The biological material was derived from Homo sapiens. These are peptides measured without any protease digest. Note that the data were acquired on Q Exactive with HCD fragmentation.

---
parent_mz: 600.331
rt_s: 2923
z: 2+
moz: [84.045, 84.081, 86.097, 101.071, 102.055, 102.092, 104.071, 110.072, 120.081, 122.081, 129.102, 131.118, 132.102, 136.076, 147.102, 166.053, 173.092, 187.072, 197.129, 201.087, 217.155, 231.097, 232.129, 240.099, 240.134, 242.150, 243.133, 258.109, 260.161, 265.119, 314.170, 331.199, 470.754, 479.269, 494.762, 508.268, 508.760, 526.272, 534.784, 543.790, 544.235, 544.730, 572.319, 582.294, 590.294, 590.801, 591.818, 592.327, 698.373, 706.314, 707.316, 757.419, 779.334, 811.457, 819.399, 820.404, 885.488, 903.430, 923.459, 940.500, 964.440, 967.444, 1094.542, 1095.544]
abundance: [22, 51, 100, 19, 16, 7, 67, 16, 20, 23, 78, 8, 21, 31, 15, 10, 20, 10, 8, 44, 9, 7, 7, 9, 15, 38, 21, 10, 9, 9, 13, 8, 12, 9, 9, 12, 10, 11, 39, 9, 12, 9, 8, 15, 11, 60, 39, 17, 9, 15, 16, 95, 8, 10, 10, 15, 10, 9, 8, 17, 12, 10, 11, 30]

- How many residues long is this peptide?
  It contains 9 residues.

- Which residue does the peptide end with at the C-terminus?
  That is leucine or isoleucine (L/I).

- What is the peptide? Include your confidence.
  KERHFLEQL
Confidence: 0.99

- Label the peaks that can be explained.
  immonium L/I (86.097); immonium K-NH3 (84.081); prec-NH3^2 (591.818); b8^2 (534.784); y2-H2O (242.150); immonium E-H2O (84.045); y1 (132.102); y2-NH3 (243.133); immonium F (120.081); immonium Q (101.071); b7 (940.500); immonium E (102.055); immonium H (110.072); b2-H2O (240.134); b7^2 (470.754); b8-NH3^2 (526.272); b6 (811.457); b5 (698.373); y2 (260.161)

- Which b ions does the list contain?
  b5, b6, b7 and b8.

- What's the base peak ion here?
  Ion: immonium L/I. m/z: 86.097. Corresponds to the immonium ion of leucine or isoleucine.